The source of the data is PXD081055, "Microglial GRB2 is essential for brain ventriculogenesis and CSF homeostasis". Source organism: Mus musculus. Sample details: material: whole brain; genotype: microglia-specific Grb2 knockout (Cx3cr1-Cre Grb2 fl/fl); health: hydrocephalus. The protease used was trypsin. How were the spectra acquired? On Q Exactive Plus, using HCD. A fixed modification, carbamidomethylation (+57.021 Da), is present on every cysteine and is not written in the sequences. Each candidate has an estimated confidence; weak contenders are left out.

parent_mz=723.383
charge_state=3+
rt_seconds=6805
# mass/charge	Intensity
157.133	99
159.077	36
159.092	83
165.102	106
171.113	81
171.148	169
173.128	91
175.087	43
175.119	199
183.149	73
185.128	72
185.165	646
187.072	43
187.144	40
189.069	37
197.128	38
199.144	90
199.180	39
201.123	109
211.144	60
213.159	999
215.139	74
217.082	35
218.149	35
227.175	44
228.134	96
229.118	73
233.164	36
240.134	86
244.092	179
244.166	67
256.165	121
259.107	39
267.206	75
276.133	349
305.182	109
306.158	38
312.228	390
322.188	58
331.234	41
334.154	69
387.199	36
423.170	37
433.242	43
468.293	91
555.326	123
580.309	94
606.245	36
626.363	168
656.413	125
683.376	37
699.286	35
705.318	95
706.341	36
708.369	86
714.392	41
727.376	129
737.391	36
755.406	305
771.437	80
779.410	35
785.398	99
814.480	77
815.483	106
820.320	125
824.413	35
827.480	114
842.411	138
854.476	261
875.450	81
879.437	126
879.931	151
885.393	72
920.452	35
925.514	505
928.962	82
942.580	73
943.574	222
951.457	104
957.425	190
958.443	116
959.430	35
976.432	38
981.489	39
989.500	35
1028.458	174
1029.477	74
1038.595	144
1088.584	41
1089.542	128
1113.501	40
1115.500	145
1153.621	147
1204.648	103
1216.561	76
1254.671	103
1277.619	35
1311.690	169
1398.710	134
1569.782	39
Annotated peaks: 157.133 internal IA-28; 159.077 internal GT; 171.113 internal AV; 171.148 internal VV-28; 185.128 internal IA; 185.165 a2; 189.069 internal GM; 199.144 internal VV; 201.123 y2-17; 213.159 b2; 217.082 internal TD; 218.149 y2; 229.118 internal DI; 256.165 internal VVG; 312.228 b3; 322.188 internal HLA; 331.234 y3; 468.293 y4; 555.326 y5; 626.363 y6; 737.391 y7-18; 755.406 y7; 785.398 y16(2+); 842.411 y17-17(2+); 854.476 y8; 879.437 y18(2+); 879.931 y18(2+) M+1; 920.452 y19-17(2+); 925.514 y9; 928.962 y19(2+); 1038.595 y10; 1153.621 y11; 1254.671 y12; 1311.690 y13; 1569.782 y16
Putative peptide: VLVVGMGNSGTDIAVEASHLAK
Estimated confidence: 99%
Monoisotopic mass: 2167.1307 Da | Bond coverage: 16 of 21 | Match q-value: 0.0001 | Organism: Mus musculus | Observed mass: 2167.127 Da